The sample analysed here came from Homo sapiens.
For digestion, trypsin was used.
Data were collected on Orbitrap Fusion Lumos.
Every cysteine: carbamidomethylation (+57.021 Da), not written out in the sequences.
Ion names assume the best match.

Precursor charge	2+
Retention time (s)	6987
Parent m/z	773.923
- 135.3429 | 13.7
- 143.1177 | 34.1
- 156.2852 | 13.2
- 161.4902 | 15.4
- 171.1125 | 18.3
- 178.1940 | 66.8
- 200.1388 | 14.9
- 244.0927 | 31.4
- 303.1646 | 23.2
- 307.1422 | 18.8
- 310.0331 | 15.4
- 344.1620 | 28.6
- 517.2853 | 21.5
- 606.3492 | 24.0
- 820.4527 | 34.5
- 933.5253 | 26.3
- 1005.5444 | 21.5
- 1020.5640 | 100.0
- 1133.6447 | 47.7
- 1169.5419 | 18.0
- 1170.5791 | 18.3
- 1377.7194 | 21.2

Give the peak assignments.
143.12 is a2+; 171.11 is b2+; 244.09 is int DQ; 307.14 is y2+; 517.29 is y4+; 820.45 is y6+; 933.53 is y7+; 1020.56 is y8+; 1133.64 is y9+

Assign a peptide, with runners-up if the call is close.
AVDQLSLFRPLCK (near certain, 99%)

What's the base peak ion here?
Ion: y8+. m/z: 1020.5640. Corresponds to the last 8 residues (SLFRPLCK), charge 1+.

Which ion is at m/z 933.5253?
The ion y7+ accounts for m/z 933.5253: the last 7 residues (LFRPLCK), charge 1+.

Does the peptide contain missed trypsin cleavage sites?
None were missed.